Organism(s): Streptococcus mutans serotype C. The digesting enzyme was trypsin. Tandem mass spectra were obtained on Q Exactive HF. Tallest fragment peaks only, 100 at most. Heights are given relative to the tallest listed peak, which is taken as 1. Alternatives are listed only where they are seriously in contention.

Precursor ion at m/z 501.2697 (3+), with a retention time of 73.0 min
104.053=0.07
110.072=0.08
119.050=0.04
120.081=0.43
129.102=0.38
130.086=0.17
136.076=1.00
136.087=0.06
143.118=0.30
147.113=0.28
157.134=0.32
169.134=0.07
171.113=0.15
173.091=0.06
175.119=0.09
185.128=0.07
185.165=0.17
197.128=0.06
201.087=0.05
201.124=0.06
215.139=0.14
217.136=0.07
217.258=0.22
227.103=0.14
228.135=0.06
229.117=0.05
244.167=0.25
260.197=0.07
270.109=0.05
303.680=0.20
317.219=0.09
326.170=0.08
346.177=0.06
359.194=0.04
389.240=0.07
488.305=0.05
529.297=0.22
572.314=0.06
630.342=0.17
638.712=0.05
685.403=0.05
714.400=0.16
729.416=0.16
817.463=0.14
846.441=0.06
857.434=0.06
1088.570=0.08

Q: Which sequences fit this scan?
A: AEMTVQIVTPDGLK, probability 99%

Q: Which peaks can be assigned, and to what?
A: 147.113 [y1], 260.197 [y2], 317.219 [y3], 529.297 [y5], 630.342 [y6], 729.416 [y7], 201.087 [b2], 129.102 [y1-H2O], 130.086 [y1-NH3], 173.091 [a2], 104.053 [immonium M]

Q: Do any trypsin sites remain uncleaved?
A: No, none.